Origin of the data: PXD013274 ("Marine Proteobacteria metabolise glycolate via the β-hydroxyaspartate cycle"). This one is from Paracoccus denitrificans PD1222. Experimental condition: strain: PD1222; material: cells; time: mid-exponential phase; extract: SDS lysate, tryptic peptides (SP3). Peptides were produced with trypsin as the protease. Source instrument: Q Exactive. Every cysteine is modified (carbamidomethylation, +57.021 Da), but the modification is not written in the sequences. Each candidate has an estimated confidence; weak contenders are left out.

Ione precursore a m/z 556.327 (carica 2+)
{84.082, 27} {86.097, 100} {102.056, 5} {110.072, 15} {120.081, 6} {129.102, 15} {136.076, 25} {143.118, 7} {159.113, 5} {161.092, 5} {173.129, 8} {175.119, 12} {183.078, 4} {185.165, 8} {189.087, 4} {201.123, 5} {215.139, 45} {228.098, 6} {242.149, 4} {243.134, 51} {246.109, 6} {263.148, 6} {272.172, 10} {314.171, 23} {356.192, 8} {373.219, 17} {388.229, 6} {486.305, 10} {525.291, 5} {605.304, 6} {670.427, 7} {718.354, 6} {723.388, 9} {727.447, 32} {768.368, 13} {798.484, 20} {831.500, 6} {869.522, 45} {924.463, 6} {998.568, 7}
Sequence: IEAAGIALPTR
Match confidence: 0.99
Backbone bonds with an ion: 8 of 10 | Organism: Paracoccus denitrificans | Observed mass: 1110.639 Da
Peak identities: 86.097: Imm-L/I; 102.056: Imm-E; 175.119: y1; 215.139: a2; 242.149: internal AGI; 243.134: b2; 314.171: b3; 356.192: y3-NH3; 373.219: y3; 486.305: y4; 670.427: y6; 727.447: y7; 798.484: y8; 869.522: y9; 998.568: y10